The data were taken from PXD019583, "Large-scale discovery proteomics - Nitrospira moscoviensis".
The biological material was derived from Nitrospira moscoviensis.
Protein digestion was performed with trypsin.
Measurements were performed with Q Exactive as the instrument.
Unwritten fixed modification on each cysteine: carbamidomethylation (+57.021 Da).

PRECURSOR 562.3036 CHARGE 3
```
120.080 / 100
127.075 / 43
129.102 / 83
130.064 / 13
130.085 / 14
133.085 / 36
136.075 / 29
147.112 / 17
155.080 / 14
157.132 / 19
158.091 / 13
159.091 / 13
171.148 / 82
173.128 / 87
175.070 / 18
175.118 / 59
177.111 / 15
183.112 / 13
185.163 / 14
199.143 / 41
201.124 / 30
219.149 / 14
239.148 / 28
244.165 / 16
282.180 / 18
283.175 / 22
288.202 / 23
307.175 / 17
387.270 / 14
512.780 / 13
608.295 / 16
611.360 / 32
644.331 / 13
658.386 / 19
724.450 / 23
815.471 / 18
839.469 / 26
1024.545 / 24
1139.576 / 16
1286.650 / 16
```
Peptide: VVTVFDGQDLSHVLR [0.99]
Theoretical neutral mass: 1683.8944 Da; Source protein: 6-carboxy-5,6,7,8-tetrahydropterin synthase (NITMOv2_4338, A0A0K2GIL9); Protein's organism: Nitrospira moscoviensis; Observed mass: 1683.889 Da
Marked peaks: 120.08: immonium F, 173.13: int. VT-CO, 171.15: a2, 175.12: y1, 199.14: b2, 611.36: y5, 201.12: int. VT, 839.47: y7, 1024.55: y9, 288.20: y2, 724.45: y6, 282.18: b3-H2O, 1286.65: y11, 1139.58: y10, 387.27: y3, 512.78: y9^2, 158.09: y1-NH3, 183.11: int. VT-H2O